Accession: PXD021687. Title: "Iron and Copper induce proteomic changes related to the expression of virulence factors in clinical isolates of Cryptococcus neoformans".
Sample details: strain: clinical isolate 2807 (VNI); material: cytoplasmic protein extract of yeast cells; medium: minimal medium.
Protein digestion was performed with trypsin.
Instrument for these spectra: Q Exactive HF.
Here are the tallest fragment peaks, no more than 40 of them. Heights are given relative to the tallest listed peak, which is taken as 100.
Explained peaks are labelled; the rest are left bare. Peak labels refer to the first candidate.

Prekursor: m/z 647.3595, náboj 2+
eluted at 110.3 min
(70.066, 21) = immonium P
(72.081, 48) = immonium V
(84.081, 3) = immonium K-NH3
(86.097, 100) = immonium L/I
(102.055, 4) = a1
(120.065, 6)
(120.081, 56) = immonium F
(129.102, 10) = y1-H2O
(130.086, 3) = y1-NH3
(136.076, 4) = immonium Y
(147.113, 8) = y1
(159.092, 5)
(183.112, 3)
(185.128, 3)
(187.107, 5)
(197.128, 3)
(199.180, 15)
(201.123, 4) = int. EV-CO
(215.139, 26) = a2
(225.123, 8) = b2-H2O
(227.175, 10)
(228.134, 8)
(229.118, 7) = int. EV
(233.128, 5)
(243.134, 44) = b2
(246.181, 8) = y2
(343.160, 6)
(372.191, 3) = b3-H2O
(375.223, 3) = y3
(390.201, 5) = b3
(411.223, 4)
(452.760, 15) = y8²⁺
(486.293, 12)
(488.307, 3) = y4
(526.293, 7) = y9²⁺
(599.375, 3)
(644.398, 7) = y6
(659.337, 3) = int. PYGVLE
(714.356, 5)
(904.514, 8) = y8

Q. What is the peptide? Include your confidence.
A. {"ELFPYGVLEVK": "very high"}

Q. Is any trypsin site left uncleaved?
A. Missed sites: 0.